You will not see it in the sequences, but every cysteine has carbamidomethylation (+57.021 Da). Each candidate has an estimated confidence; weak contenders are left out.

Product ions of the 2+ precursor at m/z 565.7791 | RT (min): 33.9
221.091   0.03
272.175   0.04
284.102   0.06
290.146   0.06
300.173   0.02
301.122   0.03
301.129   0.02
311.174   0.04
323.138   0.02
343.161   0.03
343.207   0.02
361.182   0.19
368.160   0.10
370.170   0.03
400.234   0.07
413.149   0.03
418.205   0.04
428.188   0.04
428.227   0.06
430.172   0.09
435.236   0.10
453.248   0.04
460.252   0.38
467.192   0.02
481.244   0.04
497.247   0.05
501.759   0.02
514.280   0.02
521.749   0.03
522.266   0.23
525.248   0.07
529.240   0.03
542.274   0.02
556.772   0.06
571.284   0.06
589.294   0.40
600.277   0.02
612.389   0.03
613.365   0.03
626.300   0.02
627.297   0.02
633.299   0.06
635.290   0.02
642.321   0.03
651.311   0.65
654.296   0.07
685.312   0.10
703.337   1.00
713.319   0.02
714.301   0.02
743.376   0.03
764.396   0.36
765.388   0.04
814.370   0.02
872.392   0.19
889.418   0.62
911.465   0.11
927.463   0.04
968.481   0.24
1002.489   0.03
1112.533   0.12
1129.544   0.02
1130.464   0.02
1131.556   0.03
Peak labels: 290.15 = y2+, 361.18 = y3+, 460.25 = y4+, 589.29 = y5+, 703.34 = y6+, 889.42 = y7+, 1002.49 = y8+, 501.76 = y8++, 428.23 = b4+, 542.27 = b5+, 571.28 = y5-H2O+, 872.39 = y7-NH3+, 521.75 = y9-NH3++, 525.25 = b5-NH3+, 654.30 = b6-NH3+, 400.23 = a4+, 514.28 = a5+, 556.77 = p-H2O++, 272.18 = LW-CO internal, 300.17 = LW internal, 301.13 = WN internal, 343.16 = NEV internal, 430.17 = WNE internal, 529.24 = WNEV internal
Candidate: AGLWNEVADR
Chance of being right: 90%
Other contenders: none
Calculated monoisotopic mass: 1129.5516 Da | Mass error: -7.0 ppm | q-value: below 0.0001 | Protein: Phosphate import ATP-binding protein PstB (pstB, B8GYG4) | Residues: 154-163 | Protein's organism: Caulobacter vibrioides | Stretches of unproven order: A1-G2, D9-R10
Probable second peptide in the scan: YGFIESPYR, charge 2, m/z 566.28; its peaks: 221.09 = b2+, 368.16 = b3+, 435.24 = y3+, 481.24 = b4+, 522.27 = y4+, 651.31 = y5+, 764.40 = y6+, 911.47 = y7+, 968.48 = y8+

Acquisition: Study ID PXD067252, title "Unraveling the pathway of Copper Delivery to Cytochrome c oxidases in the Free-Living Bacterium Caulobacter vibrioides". This one is from Caulobacter vibrioides NA1000. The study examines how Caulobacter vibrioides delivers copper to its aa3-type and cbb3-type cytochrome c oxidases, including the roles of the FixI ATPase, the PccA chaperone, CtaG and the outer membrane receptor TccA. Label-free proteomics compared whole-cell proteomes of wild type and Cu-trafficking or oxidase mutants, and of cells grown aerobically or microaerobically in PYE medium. The peptides result from digestion with trypsin. Analysis was carried out on timsTOF Pro.